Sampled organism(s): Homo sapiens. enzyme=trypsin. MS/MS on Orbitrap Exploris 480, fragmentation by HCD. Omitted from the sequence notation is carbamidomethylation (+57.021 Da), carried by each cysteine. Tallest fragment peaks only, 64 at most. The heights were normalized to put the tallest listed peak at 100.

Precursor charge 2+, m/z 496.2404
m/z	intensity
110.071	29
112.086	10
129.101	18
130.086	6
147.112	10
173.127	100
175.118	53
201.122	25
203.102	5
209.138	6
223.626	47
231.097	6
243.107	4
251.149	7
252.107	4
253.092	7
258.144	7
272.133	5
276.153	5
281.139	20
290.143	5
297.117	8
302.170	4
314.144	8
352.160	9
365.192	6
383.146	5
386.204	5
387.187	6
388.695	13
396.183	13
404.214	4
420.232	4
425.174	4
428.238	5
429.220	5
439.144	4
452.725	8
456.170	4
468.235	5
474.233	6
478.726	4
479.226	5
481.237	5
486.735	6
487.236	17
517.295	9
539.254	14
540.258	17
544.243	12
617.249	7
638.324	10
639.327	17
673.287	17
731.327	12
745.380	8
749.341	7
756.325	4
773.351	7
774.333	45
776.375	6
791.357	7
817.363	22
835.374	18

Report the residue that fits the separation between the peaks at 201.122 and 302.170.
gap=101.048; residue=threonine (T); residue mass=101.048

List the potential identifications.
SLTEDRDR
Certainty: firm
Could also be: none

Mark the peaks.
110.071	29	unassigned
112.086	10	R-NH3 immonium
129.101	18	unassigned
130.086	6	unassigned
147.112	10	unassigned
173.127	100	a2
175.118	53	y1
201.122	25	b2
203.102	5	TE-CO internal
209.138	6	unassigned
223.626	47	unassigned
231.097	6	TE internal
243.107	4	unassigned
251.149	7	unassigned
252.107	4	unassigned
253.092	7	unassigned
258.144	7	unassigned
272.133	5	y2-H2O
276.153	5	unassigned
281.139	20	y4 2+
290.143	5	y2
297.117	8	unassigned
302.170	4	b3
314.144	8	unassigned
352.160	9	unassigned
365.192	6	unassigned
383.146	5	unassigned
386.204	5	unassigned
387.187	6	unassigned
388.695	13	unassigned
396.183	13	y6 2+
404.214	4	unassigned
420.232	4	unassigned
425.174	4	unassigned
428.238	5	y3-H2O
429.220	5	y3-NH3
439.144	4	unassigned
452.725	8	y7 2+
456.170	4	unassigned
468.235	5	unassigned
474.233	6	unassigned
478.726	4	unassigned
479.226	5	unassigned
481.237	5	unassigned
486.735	6	unassigned
487.236	17	precursor-H2O 2+
517.295	9	unassigned
539.254	14	unassigned
540.258	17	unassigned
544.243	12	y4-NH3
617.249	7	unassigned
638.324	10	unassigned
639.327	17	unassigned
673.287	17	y5-NH3
731.327	12	unassigned
745.380	8	unassigned
749.341	7	unassigned
756.325	4	unassigned
773.351	7	y6-H2O
774.333	45	y6-NH3
776.375	6	unassigned
791.357	7	y6
817.363	22	b7
835.374	18	unassigned

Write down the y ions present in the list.
y1, y2, y4, y6 and y7.

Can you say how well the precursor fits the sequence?
The calculated m/z comes out at 496.2438, for an error of -6.8 ppm.